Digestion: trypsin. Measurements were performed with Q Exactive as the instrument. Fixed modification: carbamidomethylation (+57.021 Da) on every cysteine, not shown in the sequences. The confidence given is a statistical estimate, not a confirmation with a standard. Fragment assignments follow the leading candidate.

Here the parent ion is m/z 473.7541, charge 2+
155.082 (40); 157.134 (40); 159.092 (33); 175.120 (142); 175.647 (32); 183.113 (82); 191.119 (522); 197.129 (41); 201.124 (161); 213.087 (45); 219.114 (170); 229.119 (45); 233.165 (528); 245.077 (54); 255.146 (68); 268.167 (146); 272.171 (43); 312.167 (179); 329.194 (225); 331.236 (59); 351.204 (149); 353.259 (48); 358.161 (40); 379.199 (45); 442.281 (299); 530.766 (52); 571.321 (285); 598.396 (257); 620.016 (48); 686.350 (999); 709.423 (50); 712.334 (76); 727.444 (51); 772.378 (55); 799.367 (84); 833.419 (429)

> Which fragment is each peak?
- int. GP, 155.082
- y1, 175.120
- a2, 233.165
- int. DE, 245.077
- y2-NH3, 255.146
- int. LGP, 268.167
- y2, 272.171
- y3-NH3, 312.167
- y3, 329.194
- int. DEL, 358.161
- y4, 442.281
- y5, 571.321
- y6, 686.350
- y7, 833.419

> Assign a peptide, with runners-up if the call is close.
LFDELGPR
Confidence in the match: 0.99